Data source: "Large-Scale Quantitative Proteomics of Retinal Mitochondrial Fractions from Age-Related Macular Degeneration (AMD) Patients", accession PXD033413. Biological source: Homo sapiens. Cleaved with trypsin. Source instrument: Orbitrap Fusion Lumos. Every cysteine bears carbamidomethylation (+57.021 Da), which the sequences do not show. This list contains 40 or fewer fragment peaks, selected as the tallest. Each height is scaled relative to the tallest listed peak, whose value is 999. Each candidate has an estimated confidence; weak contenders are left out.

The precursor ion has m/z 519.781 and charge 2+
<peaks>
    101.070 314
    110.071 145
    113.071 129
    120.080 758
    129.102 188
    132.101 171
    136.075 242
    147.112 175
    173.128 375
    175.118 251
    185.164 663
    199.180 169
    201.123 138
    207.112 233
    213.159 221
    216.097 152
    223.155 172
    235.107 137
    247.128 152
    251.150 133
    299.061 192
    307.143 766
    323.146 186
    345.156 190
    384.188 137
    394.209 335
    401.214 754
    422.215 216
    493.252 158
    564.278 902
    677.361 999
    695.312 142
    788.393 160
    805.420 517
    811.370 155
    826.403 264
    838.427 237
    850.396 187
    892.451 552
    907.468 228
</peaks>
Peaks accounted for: 185.16 (a2+) | 826.40 (y8+) | 907.47 (b9+) | 213.16 (b2+) | 132.10 (y1+) | 247.13 (y2+) | 110.07 (imm(H))
Candidate sequences:
  LVANHVASDI: 40%
Neutral mass: 1037.547 Da